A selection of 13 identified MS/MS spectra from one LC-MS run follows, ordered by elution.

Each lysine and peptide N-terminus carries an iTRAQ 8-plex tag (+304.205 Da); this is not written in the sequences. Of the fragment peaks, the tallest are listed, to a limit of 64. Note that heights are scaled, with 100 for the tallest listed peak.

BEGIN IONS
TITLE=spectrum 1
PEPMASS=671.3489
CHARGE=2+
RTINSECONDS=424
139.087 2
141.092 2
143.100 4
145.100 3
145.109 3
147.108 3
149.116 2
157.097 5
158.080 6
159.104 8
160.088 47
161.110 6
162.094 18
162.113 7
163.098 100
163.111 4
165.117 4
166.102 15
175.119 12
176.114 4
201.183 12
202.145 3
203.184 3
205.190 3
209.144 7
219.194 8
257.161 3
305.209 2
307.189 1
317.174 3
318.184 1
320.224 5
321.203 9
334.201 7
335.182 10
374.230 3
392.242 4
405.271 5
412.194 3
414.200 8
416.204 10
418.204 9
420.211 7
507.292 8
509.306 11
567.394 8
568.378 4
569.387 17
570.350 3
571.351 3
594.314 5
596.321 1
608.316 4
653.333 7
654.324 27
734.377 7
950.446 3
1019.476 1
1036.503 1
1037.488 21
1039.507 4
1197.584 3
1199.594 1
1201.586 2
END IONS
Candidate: STDNTVSSAR, very likely, 90%
Chemical formula: C46[13C]7H92N17[15N]O22
Mass error: -0.5 ppm
Explained intensity: 9%
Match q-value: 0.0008
Annotation: 175.12 y1 | 416.20 y8-H2O^2 | 420.21 y4 | 734.38 y7 | 392.24 b1 | 608.32 b3 | 950.45 y9 | 305.21 cleaved tag

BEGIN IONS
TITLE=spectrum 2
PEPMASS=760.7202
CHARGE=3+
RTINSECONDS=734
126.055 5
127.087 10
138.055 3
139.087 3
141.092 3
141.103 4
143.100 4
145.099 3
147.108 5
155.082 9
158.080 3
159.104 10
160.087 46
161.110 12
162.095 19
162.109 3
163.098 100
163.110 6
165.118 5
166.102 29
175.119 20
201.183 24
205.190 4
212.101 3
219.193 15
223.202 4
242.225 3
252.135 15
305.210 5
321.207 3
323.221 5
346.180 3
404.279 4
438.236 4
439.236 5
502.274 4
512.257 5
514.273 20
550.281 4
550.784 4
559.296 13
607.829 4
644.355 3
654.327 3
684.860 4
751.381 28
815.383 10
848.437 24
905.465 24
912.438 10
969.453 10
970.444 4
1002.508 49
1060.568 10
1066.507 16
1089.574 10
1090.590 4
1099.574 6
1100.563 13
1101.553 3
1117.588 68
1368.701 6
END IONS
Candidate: VREEGQGGPPGPPGM(ox)PAGNR, near certain, 98%
Chemical formula: C88[13C]7H154N31[15N]O31S
Mass error: +0.2 ppm
Explained intensity: 47%
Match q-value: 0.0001
Annotation: 1117.59 b8 | 1002.51 y11-CH4SO | 751.38 y8-CH4SO | 848.44 y9-CH4SO | 514.27 y5 | 175.12 y1 | 1066.51 y11 | 252.14 internal GPP | 559.30 b8^2 | 1100.56 b8-NH3 | 815.38 y8 | 969.45 y10 | 1060.57 b7 | 912.44 y9 | 1099.57 b8-H2O | 1368.70 b11 | 305.21 cleaved tag | 502.27 b6^2 | 607.83 b9^2 | 404.28 b1 | 684.86 b11^2 | 550.78 b8-NH3^2 | 346.18 y3 | 654.33 y7-CH4SO | 212.10 internal GGP

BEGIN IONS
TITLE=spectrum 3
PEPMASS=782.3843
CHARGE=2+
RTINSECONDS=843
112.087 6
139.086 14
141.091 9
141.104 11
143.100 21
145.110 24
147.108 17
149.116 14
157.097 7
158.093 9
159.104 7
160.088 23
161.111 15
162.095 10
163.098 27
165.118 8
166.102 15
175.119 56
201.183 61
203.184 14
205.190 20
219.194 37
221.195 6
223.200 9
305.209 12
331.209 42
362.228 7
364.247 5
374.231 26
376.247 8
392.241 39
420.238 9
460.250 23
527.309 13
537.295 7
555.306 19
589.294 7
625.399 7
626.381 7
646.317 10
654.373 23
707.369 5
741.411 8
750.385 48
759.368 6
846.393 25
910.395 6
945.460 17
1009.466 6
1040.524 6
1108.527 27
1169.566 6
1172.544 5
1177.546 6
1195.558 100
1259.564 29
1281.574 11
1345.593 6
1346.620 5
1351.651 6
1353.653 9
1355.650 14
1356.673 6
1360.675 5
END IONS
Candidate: SYVSSM(ox)EEGVR, near certain, 99%
Chemical formula: C58[13C]7H106N17[15N]O24S
Mass error: -0.8 ppm
Explained intensity: 39%
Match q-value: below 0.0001
Annotation: 175.12 y1 | 750.39 precursor-CH4SO^2 | 331.21 y3 | 392.24 b1 | 1108.53 y10-CH4SO | 846.39 y8-CH4SO | 460.25 y4 | 654.37 b3 | 555.31 b2 | 945.46 y9-CH4SO | 527.31 a2 | 158.09 y1-NH3 | 741.41 b4 | 626.38 a3 | 537.30 b2-H2O | 589.29 y5 | 910.40 y8 | 1040.52 b7-CH4SO | 759.37 y7-CH4SO | 1169.57 b8-CH4SO | 112.09 R-NH3 immonium | 1009.47 y9 | 1172.54 y10 | 364.25 a1

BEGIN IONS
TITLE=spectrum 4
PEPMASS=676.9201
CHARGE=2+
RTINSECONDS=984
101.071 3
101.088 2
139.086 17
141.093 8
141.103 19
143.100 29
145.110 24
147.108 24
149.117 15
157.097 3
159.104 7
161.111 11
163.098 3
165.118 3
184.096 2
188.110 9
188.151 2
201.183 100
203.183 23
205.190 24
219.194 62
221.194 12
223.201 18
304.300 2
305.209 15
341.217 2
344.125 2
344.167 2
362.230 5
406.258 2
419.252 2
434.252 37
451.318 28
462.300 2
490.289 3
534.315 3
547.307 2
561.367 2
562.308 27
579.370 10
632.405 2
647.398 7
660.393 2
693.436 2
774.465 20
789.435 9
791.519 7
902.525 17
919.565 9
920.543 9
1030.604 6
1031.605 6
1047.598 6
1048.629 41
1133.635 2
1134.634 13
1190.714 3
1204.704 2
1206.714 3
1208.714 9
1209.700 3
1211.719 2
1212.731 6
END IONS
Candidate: GQGIEIK, very likely, 90%
Chemical formula: C46[13C]14H105N15[15N]2O17
Mass error: -2.1 ppm
Explained intensity: 12%
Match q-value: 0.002
Annotation: 451.32 y1 | 902.53 b6 | 305.21 cleaved tag | 789.44 b5 | 362.23 b1 | 101.07 Q immonium | 490.29 b2 | 660.39 b4 | 547.31 b3 | 693.44 y3 | 462.30 a2

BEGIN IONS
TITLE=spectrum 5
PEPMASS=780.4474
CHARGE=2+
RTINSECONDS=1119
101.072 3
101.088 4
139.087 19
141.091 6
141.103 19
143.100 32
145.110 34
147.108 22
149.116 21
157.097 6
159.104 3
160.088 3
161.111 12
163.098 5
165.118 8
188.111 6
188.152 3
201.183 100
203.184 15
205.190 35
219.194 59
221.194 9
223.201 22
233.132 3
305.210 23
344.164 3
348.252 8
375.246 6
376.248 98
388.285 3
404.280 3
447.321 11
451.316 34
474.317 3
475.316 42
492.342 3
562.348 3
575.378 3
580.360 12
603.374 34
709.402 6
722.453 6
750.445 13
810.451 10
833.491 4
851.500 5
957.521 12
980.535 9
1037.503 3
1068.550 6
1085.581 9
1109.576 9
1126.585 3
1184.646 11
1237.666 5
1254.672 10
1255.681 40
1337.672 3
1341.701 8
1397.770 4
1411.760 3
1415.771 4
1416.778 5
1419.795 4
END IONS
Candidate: AVQFTEEK, near certain, 99%
Chemical formula: C56[13C]14H114N16[15N]2O21
Mass error: -0.9 ppm
Explained intensity: 40%
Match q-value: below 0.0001
Annotation: 376.25 b1 | 475.32 b2 | 603.37 b3 | 451.32 y1 | 305.21 cleaved tag | 750.45 b4 | 580.36 y2 | 957.52 y5 | 1184.65 y7 | 447.32 a2 | 810.45 y4 | 1109.58 b7 | 1085.58 y6 | 980.54 b6 | 348.25 a1 | 1068.55 y6-NH3 | 709.40 y3 | 722.45 a4 | 851.50 b5 | 833.49 b5-H2O | 575.38 a3 | 562.35 y2-H2O | 101.07 Q immonium

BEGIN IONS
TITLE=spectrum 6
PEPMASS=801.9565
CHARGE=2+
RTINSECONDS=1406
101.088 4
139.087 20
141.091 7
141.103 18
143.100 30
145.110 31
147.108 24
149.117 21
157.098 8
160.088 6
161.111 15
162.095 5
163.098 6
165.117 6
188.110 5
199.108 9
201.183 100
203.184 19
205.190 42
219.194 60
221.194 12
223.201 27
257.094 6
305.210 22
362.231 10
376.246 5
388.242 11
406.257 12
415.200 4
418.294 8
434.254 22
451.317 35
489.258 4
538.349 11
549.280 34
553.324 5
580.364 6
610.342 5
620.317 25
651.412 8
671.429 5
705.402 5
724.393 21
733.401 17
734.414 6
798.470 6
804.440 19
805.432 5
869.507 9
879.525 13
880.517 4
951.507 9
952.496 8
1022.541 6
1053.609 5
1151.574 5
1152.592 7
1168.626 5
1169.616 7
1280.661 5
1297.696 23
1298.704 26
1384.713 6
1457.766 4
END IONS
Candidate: TFGNPMLSK, very likely, 90%
Chemical formula: C58[13C]14H119N17[15N]2O19S
Mass error: -4.8 ppm
Explained intensity: 15%
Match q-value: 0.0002
Annotation: 451.32 y1 | 305.21 cleaved tag | 724.39 b4 | 879.53 y5 | 406.26 b1 | 538.35 y2 | 952.50 b6 | 1152.59 b8 | 553.32 b2 | 610.34 b3
Likely co-fragmented peptide: EDAIAFAEK [z=2] - 549.28 b2 | 620.32 b3 | 733.40 b4 | 804.44 b5 | 869.51 y5 | 951.51 b6 | 1022.54 b7

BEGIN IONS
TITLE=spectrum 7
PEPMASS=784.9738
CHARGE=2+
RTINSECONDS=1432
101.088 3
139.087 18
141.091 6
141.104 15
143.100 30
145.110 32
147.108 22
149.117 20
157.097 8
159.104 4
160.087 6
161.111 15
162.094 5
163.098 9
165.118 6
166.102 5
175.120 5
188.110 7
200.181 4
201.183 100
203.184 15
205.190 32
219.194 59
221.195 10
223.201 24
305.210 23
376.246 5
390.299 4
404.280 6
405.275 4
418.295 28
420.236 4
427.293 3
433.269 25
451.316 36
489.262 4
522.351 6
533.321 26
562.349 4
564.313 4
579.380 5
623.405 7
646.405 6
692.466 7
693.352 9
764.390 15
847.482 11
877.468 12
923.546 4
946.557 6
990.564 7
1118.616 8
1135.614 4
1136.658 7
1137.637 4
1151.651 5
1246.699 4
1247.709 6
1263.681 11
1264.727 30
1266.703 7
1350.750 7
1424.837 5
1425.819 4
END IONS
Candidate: LDLSNVTAK, near certain, 99%
Chemical formula: C55[13C]14H121N17[15N]2O21
Mass error: -4.1 ppm
Explained intensity: 20%
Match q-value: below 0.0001
Annotation: 451.32 y1 | 418.30 b1 | 533.32 b2 | 305.21 cleaved tag | 847.48 b5 | 1118.62 b8 | 623.41 y3 | 646.41 b3 | 522.35 y2 | 946.56 b6 | 1151.65 y8 | 923.55 y6 | 390.30 a1

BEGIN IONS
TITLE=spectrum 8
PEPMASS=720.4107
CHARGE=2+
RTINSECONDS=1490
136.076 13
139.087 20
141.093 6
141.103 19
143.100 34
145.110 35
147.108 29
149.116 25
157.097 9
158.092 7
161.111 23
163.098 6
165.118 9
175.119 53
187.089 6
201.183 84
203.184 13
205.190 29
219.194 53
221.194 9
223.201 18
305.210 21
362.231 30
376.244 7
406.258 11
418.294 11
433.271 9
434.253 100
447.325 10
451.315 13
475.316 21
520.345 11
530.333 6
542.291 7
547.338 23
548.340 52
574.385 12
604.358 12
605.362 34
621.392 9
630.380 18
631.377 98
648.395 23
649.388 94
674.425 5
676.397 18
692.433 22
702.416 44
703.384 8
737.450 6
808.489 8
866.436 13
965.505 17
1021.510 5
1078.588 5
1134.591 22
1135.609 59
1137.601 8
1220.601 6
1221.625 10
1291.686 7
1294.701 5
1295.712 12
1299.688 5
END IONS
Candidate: GIVYAISQER, very likely, 90%
Chemical formula: C57[13C]7H106N17[15N]O19
Mass error: -1.3 ppm
Explained intensity: 14%
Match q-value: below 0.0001
Annotation: 175.12 y1 | 362.23 b1 | 475.32 b2 | 965.51 y8 | 136.08 Y immonium | 866.44 y7 | 574.39 b3 | 447.33 a2 | 808.49 b5 | 158.09 y1-NH3 | 737.45 b4 | 1078.59 y9

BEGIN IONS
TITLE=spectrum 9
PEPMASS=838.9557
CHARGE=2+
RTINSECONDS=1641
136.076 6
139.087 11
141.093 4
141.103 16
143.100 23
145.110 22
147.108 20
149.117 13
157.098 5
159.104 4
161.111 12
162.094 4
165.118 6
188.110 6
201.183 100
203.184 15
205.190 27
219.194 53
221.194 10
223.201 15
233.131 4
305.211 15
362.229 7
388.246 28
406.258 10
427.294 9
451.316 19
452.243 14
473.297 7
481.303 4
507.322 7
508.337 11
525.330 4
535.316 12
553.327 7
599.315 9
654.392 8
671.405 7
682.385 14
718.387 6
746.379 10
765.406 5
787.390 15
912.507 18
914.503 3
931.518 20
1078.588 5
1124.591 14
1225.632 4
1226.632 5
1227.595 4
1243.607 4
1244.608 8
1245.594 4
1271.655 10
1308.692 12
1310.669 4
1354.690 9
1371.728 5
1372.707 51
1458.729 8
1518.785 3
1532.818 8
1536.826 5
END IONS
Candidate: M(ox)FFPYYGK, very likely, 90%
Chemical formula: C68[13C]14H117N15[15N]2O18S
Mass error: +4.5 ppm
Explained intensity: 20%
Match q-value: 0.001
Annotation: 931.52 y5 | 451.32 y1 | 305.21 cleaved tag | 682.39 b3-CH4SO | 452.24 b1 | 535.32 b2-CH4SO | 508.34 y2 | 746.38 b3 | 599.32 b2 | 671.41 y3 | 136.08 Y immonium | 718.39 a3 | 1226.63 y7+i | 1078.59 y6 | 1225.63 y7 | 914.50 y5-NH3

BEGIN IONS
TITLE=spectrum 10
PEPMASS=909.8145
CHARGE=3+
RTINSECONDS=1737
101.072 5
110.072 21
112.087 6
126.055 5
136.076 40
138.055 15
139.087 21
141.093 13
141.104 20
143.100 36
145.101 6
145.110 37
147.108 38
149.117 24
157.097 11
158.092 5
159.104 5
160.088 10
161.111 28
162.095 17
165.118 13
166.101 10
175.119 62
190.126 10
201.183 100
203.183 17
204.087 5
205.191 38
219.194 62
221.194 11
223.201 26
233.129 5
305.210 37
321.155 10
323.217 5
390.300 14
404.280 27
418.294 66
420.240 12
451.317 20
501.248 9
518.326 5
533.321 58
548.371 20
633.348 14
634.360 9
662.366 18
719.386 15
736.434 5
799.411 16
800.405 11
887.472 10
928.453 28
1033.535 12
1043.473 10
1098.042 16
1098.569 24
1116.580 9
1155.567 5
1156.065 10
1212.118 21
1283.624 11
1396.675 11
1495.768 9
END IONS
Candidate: LDEGPATQVVLTRDEGLQYYR, near certain, 99%
Chemical formula: C113[13C]7H191N32[15N]O39
Mass error: +1.3 ppm
Explained intensity: 40%
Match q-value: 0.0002
Annotation: 418.29 b1 | 175.12 y1 | 533.32 b2 | 136.08 Y immonium | 305.21 cleaved tag | 928.45 y7 | 1098.57 b8-H2O | 662.37 b3 | 799.41 y6 | 1098.04 y19^2 | 719.39 b4 | 390.30 a1 | 1033.54 y18^2 | 1396.68 y11-NH3 | 1156.07 y20^2+i | 887.47 b6 | 1043.47 y8 | 321.16 y2-NH3 | 634.36 a3 | 501.25 y3 | 1116.58 b8 | 1495.77 y12-NH3 | 112.09 R-NH3 immonium | 101.07 Q immonium | 1155.57 y20^2 | 158.09 y1-NH3

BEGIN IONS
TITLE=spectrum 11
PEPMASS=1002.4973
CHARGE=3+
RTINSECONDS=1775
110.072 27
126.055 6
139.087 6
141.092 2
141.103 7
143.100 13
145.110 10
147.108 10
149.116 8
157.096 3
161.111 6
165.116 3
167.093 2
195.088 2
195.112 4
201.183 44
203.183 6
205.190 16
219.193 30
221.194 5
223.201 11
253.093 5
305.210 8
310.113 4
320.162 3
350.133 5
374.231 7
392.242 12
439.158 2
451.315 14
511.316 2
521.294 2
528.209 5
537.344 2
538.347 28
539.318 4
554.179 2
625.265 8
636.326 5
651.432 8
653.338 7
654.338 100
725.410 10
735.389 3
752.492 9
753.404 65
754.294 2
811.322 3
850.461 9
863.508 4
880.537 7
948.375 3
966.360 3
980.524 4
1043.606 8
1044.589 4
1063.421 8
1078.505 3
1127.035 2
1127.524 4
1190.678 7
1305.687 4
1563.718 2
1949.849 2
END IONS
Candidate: SFDVPPPSMDEGHDFYQTISK, near certain, 99%
Chemical formula: C121[13C]14H201N31[15N]2O42S
Mass error: -1.2 ppm
Explained intensity: 61%
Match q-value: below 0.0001
Annotation: 654.34 b3 | 753.40 b4 | 538.35 y2 | 110.07 H immonium | 451.32 y1 | 392.24 b1 | 725.41 a4 | 850.46 b5 | 752.49 y4 | 625.27 internal PPPSMD | 651.43 y3 | 305.21 cleaved tag | 1043.61 y6 | 1190.68 y7 | 880.54 y5 | 528.21 internal PPSMD | 253.09 internal HD | 636.33 b3-H2O | 1127.52 b17^2 | 310.11 internal GHD | 863.51 y5-NH3 | 539.32 b2 | 1305.69 y8 | 195.11 internal PP | 735.39 b4-H2O | 1078.51 y16^2 | 195.09 internal GH | 1563.72 b12 | 511.32 a2 | 167.09 internal GH-CO | 1127.04 y17^2 | 521.29 b2-H2O | 439.16 internal DEGH

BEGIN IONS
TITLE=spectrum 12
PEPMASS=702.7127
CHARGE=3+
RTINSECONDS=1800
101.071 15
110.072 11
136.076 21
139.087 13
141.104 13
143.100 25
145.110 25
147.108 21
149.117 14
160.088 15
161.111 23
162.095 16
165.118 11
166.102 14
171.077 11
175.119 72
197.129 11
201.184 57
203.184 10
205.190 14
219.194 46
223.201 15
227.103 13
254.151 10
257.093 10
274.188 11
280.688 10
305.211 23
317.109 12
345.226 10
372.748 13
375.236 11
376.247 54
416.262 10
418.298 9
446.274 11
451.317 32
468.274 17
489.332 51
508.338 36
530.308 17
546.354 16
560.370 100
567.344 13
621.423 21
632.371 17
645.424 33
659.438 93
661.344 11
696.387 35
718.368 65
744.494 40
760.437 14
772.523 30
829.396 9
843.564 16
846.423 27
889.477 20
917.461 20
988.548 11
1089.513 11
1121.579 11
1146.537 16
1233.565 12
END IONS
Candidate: AIAVLTSGGDAQGMNAAVR, near certain, 99%
Chemical formula: C81[13C]7H152N27[15N]O29S
Mass error: -2.0 ppm
Explained intensity: 45%
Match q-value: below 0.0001
Annotation: 560.37 b3 | 659.44 b4 | 175.12 y1 | 718.37 y7 | 376.25 b1 | 489.33 b2 | 772.52 b5 | 846.42 y8 | 305.21 cleaved tag | 917.46 y9 | 530.31 y5 | 1146.54 y12 | 101.07 Q immonium | 1233.57 y13 | 317.11 internal SGGD | 661.34 y6 | 274.19 y2 | 1089.51 y11 | 345.23 y3 | 416.26 y4 | 829.40 y8-NH3
Likely co-fragmented peptide: AIGVVVATAGNTEIGK [z=3] - 451.32 y1 | 508.34 y2 | 546.35 b3 | 621.42 y3 | 645.42 b4 | 744.49 b5 | 843.56 b6

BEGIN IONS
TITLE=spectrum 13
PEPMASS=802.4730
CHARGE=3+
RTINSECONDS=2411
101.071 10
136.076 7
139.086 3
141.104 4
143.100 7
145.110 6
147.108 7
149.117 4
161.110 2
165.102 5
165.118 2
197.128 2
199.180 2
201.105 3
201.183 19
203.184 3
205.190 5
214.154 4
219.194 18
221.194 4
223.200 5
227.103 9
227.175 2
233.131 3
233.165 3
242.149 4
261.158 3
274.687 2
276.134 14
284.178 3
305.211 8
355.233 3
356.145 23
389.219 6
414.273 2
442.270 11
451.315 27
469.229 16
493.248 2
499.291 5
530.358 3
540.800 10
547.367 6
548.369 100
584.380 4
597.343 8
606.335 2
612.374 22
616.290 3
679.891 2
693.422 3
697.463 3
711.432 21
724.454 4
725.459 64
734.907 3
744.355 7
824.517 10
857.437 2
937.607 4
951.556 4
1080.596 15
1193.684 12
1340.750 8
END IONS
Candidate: HGIIPEELFQLLYPK, near certain, 99%
Chemical formula: C101[13C]14H181N25[15N]2O28
Mass error: -0.3 ppm
Explained intensity: 79%
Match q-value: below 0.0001
Annotation: 548.37 y2 | 725.46 b4 | 451.32 y1 | 356.15 internal PEE | 612.37 b3 | 711.43 y3 | 469.23 internal IPEE | 1080.60 b7 | 276.13 internal FQ | 1193.68 b8 | 442.27 b1 | 540.80 b7^2 | 824.52 y4 | 101.07 Q immonium | 227.10 internal PE | 305.21 cleaved tag | 1340.75 b9 | 597.34 b8^2 | 744.36 internal PEELFQ | 136.08 Y immonium | 389.22 internal LFQ | 499.29 b2 | 584.38 a3 | 242.15 internal QL | 951.56 b6 | 937.61 y5 | 214.15 internal QL-CO | 734.91 b10^2 | 697.46 a4 | 261.16 internal LF | 355.23 internal QLL | 693.42 y3-H2O | 530.36 y2-H2O | 233.17 internal LF-CO | 199.18 internal II-CO | 414.27 a1 | 227.18 internal II | 274.69 y2^2

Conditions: This sample is of Acanthochromis polyacanthus origin. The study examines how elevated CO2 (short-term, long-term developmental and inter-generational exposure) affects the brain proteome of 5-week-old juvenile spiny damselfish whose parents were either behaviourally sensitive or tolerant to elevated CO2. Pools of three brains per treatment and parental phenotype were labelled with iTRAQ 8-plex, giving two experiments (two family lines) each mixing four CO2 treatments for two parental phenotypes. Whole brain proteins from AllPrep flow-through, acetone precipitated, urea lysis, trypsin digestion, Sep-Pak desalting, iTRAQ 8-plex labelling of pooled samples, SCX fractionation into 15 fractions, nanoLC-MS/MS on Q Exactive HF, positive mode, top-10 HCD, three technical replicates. Recorded for this sample: material: whole brain; time: juvenile, 5 weeks old; extract: protein, tryptic peptides, SCX fractionated; mixed channels: control and elevated CO2 (short-term, long-term, inter-generational) for sensitive and tolerant parental phenotypes. The protease used was trypsin. Note that the instrument was Q Exactive HF.